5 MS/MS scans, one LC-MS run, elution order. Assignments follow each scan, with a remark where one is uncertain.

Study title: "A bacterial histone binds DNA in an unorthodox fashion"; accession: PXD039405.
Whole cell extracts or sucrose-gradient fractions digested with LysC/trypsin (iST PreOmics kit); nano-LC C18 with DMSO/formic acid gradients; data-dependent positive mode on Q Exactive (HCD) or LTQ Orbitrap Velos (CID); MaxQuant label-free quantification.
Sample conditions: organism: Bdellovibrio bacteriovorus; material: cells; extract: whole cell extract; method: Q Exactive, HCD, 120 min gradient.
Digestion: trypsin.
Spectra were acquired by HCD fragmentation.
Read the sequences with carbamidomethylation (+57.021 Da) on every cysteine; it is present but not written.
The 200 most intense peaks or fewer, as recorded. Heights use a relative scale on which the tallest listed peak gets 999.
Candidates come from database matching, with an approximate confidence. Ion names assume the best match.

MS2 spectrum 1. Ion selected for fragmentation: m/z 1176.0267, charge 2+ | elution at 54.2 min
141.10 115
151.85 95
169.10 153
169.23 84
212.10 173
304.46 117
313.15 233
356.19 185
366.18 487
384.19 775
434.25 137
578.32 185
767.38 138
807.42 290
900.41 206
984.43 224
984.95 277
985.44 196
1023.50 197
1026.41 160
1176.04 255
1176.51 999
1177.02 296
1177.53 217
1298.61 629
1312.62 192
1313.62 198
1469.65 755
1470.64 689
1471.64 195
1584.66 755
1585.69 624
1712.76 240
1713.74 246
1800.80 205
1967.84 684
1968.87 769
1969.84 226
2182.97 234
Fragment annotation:
141.10 → a2
169.10 → b2
212.10 → int PN
313.15 → int PNT
356.19 → a4
366.18 → b4-H2O
384.19 → b4
434.25 → y4
578.32 → y6
767.38 → b9
807.42 → y8
984.43 → y21²⁺
1023.50 → y10
1298.61 → y13
1584.66 → y16
1712.76 → y18
1967.84 → y21
2182.97 → y23
Sequence: APNTPASGANGDGSMSQ[+0.9840]TQSGSTVK
Confidence: about even, 45%
Could also be: APNTPASGAN[+0.9840]GDGSMSQTQSGSTVK [about even, 45%]

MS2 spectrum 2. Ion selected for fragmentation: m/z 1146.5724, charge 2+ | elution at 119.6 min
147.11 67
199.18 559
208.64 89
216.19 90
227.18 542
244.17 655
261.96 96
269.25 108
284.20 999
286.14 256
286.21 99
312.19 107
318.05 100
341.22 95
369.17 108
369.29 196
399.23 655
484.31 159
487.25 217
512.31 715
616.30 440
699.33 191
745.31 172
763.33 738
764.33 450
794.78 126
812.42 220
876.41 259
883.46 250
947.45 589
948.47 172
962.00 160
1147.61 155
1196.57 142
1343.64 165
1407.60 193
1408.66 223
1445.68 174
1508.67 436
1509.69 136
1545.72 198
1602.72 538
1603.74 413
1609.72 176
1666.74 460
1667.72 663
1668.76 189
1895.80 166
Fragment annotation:
147.11 → y1
199.18 → a2
227.18 → b2
244.17 → y2
284.20 → b3
286.14 → int GID
399.23 → int IGID
484.31 → a5
487.25 → y5
512.31 → b5
616.30 → y6
699.33 → y7-CH4SO
745.31 → y7-H2O
763.33 → y7
764.33 → y7 M+1
876.41 → y8
883.46 → y9-CH4SO
947.45 → y9
1508.67 → y14
1545.72 → y15-CH4SO
1609.72 → y15
1666.74 → y16
Sequence: IIGIDLGTTNSCVAIM[+15.9949]EGGEPK as its M+1 isotope
Confidence: almost certain, 99%
Could also be: none

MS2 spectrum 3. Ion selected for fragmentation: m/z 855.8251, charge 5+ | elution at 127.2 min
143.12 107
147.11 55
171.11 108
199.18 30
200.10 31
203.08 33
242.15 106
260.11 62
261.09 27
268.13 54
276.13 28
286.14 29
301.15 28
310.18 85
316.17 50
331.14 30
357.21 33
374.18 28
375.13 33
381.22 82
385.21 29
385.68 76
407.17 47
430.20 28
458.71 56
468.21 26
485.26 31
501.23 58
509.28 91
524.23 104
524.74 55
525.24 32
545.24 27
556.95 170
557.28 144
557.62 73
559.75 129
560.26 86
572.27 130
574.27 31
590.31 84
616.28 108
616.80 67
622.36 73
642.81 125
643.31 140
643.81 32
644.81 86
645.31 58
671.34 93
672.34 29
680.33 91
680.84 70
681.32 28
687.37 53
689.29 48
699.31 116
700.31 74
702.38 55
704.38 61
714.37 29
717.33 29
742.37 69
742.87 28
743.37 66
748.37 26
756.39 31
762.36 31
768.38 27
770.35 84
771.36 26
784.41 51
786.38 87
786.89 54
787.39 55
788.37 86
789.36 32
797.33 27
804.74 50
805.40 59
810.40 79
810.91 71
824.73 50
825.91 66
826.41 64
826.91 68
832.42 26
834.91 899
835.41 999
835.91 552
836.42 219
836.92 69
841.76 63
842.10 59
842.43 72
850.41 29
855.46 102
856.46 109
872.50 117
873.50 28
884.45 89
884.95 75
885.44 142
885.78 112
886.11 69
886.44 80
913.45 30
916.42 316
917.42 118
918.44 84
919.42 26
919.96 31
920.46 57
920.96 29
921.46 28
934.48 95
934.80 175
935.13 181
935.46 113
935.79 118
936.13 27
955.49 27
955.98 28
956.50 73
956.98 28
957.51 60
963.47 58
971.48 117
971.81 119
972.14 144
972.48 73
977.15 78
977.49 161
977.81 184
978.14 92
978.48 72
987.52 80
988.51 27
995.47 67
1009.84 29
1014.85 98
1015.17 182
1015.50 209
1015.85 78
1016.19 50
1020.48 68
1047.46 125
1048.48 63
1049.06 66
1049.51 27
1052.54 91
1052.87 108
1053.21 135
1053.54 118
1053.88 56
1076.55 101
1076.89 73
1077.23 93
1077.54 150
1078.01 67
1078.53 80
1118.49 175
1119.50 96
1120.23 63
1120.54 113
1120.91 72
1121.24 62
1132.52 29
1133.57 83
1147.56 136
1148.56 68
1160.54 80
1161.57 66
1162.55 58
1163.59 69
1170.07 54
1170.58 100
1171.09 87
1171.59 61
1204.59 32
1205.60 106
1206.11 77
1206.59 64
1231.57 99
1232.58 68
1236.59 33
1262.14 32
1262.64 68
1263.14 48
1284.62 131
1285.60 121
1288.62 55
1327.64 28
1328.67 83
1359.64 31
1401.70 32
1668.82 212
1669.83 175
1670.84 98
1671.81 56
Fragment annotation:
143.12 → a2
147.11 → y1
171.11 → b2
200.10 → int AQ
203.08 → int AM
242.15 → int LQ
260.11 → int MQ
268.13 → int PST-H2O
276.13 → int QF
286.14 → int PST
301.15 → int TAQ
310.18 → y2
316.17 → int MAL
331.14 → int AMQ
375.13 → int MQD
381.22 → y3
385.21 → int VPST
407.17 → int QFM
485.26 → y8-H2O²⁺
509.28 → y4
545.24 → b5
556.95 → y14³⁺
557.28 → y14³⁺ M+1
557.62 → y14³⁺ M+2
616.28 → b6
622.36 → y5
642.81 → y10²⁺
643.31 → y10²⁺ M+1
643.81 → y10²⁺ M+2
680.33 → y18³⁺
699.31 → b7-H2O
700.31 → b7-H2O M+1
717.33 → b7
770.35 → b8-H2O
771.36 → b8-H2O M+1
786.38 → y13²⁺
786.89 → y13²⁺ M+1
787.39 → y13²⁺ M+2
788.37 → b8
825.91 → y14-H2O²⁺
826.41 → y14-H2O²⁺ M+1
826.91 → y14-H2O²⁺ M+2
834.91 → y14²⁺
835.41 → y14²⁺ M+1
835.91 → y14²⁺ M+2
836.42 → y14²⁺ M+3
841.76 → y23³⁺
842.10 → y23³⁺ M+1
842.43 → y23³⁺ M+2
872.50 → y7
873.50 → y7 M+1
884.45 → y15²⁺
884.95 → y15²⁺ M+1
885.44 → y24³⁺
885.78 → y24³⁺ M+1
886.11 → y24³⁺ M+2
886.44 → y24³⁺ M+3
916.42 → b9
917.42 → b9 M+1
919.96 → y16²⁺
920.46 → y16²⁺ M+1
920.96 → y16²⁺ M+2
921.46 → y16²⁺ M+3
955.49 → y17²⁺
955.98 → y17²⁺ M+1
977.15 → y26³⁺
977.49 → y26³⁺ M+1
987.52 → y8
1014.85 → y27³⁺
1015.17 → y27³⁺ M+1
1015.50 → y27³⁺ M+2
1015.85 → y27³⁺ M+3
1047.46 → b10
1052.54 → y28³⁺
1052.87 → y28³⁺ M+1
1053.21 → y28³⁺ M+2
1053.54 → y28³⁺ M+3
1118.49 → b11
1119.50 → b11 M+1
1147.56 → y9
1148.56 → y9 M+1
1161.57 → y21-NH3²⁺
1170.07 → y21²⁺
1205.60 → y22²⁺
1231.57 → b12
1232.58 → b12 M+1
1262.14 → y23²⁺
1262.64 → y23²⁺ M+1
1263.14 → y23²⁺ M+2
1284.62 → y10
1327.64 → y24²⁺
1668.82 → y14
1669.83 → y14 M+1
1670.84 → y14 M+2
Sequence: VAMQDATAQMALLQFMLAGKDEAAVPSTVHCDHLIQAYK as its M+2 isotope
Confidence: almost certain, 99%
Could also be: none

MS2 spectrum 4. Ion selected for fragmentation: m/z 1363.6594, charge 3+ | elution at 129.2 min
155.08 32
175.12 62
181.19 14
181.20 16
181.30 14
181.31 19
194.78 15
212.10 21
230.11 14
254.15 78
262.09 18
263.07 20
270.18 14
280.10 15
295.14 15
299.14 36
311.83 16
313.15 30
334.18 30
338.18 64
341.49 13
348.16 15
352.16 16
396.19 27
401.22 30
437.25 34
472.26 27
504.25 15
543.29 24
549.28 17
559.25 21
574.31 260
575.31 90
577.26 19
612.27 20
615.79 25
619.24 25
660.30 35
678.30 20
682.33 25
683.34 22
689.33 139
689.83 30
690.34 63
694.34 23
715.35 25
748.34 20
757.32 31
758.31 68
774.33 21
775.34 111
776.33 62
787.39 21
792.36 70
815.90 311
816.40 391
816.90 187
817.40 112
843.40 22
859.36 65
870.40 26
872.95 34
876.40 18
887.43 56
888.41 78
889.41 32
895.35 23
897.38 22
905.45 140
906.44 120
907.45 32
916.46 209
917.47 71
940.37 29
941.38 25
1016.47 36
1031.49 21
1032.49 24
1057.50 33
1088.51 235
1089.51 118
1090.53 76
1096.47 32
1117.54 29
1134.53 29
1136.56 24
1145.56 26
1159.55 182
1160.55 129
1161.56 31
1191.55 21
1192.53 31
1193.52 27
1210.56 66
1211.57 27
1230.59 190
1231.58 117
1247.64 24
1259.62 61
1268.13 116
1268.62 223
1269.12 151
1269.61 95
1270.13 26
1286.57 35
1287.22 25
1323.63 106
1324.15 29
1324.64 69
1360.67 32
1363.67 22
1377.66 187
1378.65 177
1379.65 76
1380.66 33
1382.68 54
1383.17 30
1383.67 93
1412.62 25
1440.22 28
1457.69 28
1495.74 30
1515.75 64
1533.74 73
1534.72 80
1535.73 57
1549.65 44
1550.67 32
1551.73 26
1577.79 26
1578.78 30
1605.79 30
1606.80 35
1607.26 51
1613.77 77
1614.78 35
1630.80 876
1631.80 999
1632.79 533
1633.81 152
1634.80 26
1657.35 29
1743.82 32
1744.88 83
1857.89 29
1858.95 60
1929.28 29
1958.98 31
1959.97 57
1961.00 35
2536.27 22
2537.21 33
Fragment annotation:
155.08 → int PG
175.12 → y1
212.10 → int PN
230.11 → int TQ
254.15 → int PGV
262.09 → int M[+15.9949]N
263.07 → int DM[+15.9949]
270.18 → b3
295.14 → int PNT-H2O
313.15 → int PNT
334.18 → int GYL
338.18 → y2
352.16 → int DHV
401.22 → int PGVF
437.25 → y3
472.26 → int PGVFA
543.29 → int PGVFAA
574.31 → y4
575.31 → y4 M+1
615.79 → y11²⁺
678.30 → int PNTTYT
689.33 → y5
690.34 → y5 M+1
757.32 → b7-H2O
758.31 → b7-NH3
775.34 → b7
815.90 → y15²⁺
816.40 → y15²⁺ M+1
816.90 → y15²⁺ M+2
817.40 → y15²⁺ M+3
859.36 → b8-NH3
916.46 → y7
917.47 → y7 M+1
1031.49 → y8
1088.51 → y9
1089.51 → y9 M+1
1096.47 → b10
1145.56 → b11-CH4SO
1159.55 → y10
1160.55 → y10 M+1
1161.56 → y10 M+2
1191.55 → b11-H2O
1192.53 → b11-NH3
1193.52 → b11-NH3 M+1
1230.59 → y11
1231.58 → y11 M+1
1259.62 → y23-NH3²⁺
1268.13 → y23²⁺
1268.62 → y23²⁺ M+1
1269.12 → y23²⁺ M+2
1269.61 → y23²⁺ M+3
1323.63 → y24-NH3²⁺
1377.66 → y12
1378.65 → y12 M+1
1379.65 → y12 M+2
1380.66 → y12 M+3
1382.68 → y25²⁺
1383.17 → y25²⁺ M+1
1383.67 → y25²⁺ M+2
1495.74 → y27²⁺
1515.75 → y14-H2O
1533.74 → y14
1534.72 → b14-NH3
1535.73 → b14-NH3 M+1
1551.73 → b14
1605.79 → y29²⁺
1613.77 → y15-NH3
1614.78 → y15-NH3 M+1
1630.80 → y15
1631.80 → y15 M+1
1632.79 → y15 M+2
1633.81 → y15 M+3
1857.89 → y17
1958.98 → y18
1959.97 → y18 M+1
Sequence: GVLDM[+15.9949]NETGYLITQPNTTYTNIPGVFAAGDVQDHVYR as its M+3 isotope
Confidence: almost certain, 98%
Could also be: none

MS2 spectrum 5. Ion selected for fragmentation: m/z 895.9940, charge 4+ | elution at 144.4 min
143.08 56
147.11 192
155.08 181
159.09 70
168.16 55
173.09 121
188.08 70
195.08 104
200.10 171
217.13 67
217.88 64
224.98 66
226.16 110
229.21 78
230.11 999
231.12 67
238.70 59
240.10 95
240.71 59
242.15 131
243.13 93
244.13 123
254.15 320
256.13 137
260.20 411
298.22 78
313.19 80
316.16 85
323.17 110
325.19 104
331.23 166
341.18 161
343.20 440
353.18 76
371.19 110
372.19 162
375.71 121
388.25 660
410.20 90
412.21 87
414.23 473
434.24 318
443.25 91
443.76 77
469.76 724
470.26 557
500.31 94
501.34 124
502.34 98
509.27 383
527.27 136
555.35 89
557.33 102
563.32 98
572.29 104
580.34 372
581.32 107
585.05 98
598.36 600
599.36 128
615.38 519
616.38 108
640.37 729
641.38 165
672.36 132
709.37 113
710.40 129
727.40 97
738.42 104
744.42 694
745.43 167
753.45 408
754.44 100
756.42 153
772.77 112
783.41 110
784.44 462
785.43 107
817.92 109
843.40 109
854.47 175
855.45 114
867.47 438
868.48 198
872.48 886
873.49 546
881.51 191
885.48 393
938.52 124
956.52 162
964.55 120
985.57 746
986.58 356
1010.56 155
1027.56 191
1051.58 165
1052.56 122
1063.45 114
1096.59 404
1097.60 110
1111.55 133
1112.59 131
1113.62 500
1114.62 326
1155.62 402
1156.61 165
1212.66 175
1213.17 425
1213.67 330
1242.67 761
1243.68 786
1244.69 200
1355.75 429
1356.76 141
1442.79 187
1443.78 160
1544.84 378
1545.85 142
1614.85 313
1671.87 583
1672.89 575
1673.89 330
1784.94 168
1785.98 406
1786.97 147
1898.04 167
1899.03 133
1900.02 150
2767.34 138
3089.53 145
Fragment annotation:
143.08 → int AA
147.11 → y1
155.08 → int PG
159.09 → Imm-W
173.09 → int TA
200.10 → int AQ
230.11 → b2
231.12 → b2 M+1
242.15 → int QL
243.13 → int IE
244.13 → int TAA
254.15 → int PGV
260.20 → y2
313.19 → int QLA
325.19 → b3-H2O
331.23 → y3
341.18 → int PGVS
343.20 → b3
353.18 → int IEQ-H2O
371.19 → int IEQ
372.19 → int TAAQ
388.25 → y4
414.23 → b4
501.34 → y5
502.34 → y5 M+1
580.34 → b6-H2O
581.32 → b6-NH3
598.36 → b6
615.38 → y6
616.38 → y6 M+1
727.40 → y7-NH3
744.42 → y7
745.43 → y7 M+1
784.44 → b7
854.47 → y8-H2O
855.45 → y8-NH3
867.47 → b8-H2O
868.48 → b8-H2O M+1
872.48 → y8
873.49 → y8 M+1
885.48 → b8
938.52 → b9-H2O
956.52 → b9
985.57 → y9
986.58 → y9 M+1
1027.56 → b10
1096.59 → y10-NH3
1097.60 → y10-NH3 M+1
1113.62 → y10
1114.62 → y10 M+1
1155.62 → b11
1156.61 → b11 M+1
1212.66 → y24²⁺
1213.17 → y24²⁺ M+1
1213.67 → y24²⁺ M+2
1242.67 → y11
1243.68 → y11 M+1
1355.75 → y12
1356.76 → y12 M+1
1442.79 → y13
1443.78 → y13 M+1
1614.85 → y15
1671.87 → y16
1784.94 → y17
1898.04 → y18
1899.03 → y18 M+1
1900.02 → y18 M+2
Sequence: TQLALAWTAAQPGVSSVILGATSIEQLQENLGALK as its M+2 isotope
Confidence: almost certain, 99%
Could also be: none